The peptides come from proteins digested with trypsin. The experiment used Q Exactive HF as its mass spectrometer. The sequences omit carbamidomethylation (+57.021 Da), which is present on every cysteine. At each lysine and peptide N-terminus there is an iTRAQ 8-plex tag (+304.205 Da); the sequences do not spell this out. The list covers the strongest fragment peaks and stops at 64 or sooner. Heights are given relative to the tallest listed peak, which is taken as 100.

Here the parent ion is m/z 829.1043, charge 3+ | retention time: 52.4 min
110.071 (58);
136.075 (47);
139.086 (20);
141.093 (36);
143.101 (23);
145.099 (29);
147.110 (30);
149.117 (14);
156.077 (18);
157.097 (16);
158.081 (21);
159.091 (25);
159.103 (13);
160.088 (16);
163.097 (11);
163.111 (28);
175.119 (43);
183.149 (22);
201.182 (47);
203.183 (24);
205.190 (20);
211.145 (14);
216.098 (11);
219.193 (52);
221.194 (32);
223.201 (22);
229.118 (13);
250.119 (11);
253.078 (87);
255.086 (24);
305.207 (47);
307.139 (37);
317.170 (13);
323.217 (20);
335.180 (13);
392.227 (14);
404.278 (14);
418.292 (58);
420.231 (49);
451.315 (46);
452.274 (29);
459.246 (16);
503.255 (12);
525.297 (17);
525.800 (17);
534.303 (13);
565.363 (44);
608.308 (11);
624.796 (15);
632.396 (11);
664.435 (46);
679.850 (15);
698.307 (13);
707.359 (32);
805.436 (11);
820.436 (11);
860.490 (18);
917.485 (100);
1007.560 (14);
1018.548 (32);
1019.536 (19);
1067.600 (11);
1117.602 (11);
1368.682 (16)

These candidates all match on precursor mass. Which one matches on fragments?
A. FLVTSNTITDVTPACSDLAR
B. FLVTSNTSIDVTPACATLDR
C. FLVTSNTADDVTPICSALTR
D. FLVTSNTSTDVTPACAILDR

Candidate C. Matched b and y ions per candidate: 5 for A, 5 for B, 12 for C and 5 for D.

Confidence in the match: confident
Fragment matches: 917.485 (y(8)), 664.435 (b(3)), 565.363 (b(2)), 175.119 (y(1)), 1018.548 (y(9)), 707.359 (y(6)), 452.274 (b(1)), 1368.682 (b(10)), 459.246 (y(8)²⁺), 1067.600 (b(7)), 608.308 (y(11)-NH3²⁺), 1117.602 (y(10)), 820.436 (y(7))